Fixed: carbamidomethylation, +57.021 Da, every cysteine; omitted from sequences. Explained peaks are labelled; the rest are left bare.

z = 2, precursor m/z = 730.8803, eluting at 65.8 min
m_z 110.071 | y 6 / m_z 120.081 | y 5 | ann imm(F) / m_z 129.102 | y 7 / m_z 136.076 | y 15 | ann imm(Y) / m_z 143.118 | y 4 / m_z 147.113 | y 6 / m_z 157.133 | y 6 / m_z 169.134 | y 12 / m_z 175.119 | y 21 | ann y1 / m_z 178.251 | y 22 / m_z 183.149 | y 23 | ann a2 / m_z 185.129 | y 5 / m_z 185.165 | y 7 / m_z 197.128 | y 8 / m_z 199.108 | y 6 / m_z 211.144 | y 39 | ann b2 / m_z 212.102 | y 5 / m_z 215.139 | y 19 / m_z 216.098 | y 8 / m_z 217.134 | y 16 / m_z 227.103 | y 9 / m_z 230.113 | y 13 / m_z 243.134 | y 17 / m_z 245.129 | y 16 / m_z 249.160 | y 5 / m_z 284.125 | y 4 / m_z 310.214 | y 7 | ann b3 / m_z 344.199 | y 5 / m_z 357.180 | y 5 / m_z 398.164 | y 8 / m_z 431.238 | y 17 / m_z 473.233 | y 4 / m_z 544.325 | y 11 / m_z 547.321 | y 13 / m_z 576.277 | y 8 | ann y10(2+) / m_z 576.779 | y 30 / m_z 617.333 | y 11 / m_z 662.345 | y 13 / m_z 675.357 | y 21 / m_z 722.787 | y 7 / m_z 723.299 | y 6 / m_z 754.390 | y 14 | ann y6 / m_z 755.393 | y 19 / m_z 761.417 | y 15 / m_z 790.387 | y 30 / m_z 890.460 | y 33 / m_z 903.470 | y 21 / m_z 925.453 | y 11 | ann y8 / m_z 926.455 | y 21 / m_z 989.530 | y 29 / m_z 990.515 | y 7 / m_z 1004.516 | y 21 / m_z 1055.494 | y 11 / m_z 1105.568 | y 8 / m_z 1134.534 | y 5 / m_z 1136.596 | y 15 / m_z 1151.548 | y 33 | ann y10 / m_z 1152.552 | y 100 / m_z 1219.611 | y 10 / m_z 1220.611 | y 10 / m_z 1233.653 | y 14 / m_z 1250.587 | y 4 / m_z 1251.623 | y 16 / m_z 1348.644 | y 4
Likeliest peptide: LPVPEGNPAYTFR [90%]
Monoisotopic mass: 1459.7460 Da
Cleavages seen: 5 of 12
Precursor neutral mass: 1459.746 Da
Probably mixed in: LENTTLDMLGQAR (2+, m/z 731.37): 243.134 -> b2; 357.180 -> b3; 431.238 -> y4; 675.357 -> y6; 790.387 -> y7; 903.470 -> y8; 1004.516 -> y9; 1105.568 -> y10; 1219.611 -> y11

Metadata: Sample species: Moorella thermoacetica ATCC 39073. Protein digestion was performed with trypsin. MS/MS on Orbitrap Fusion Lumos, fragmentation by HCD.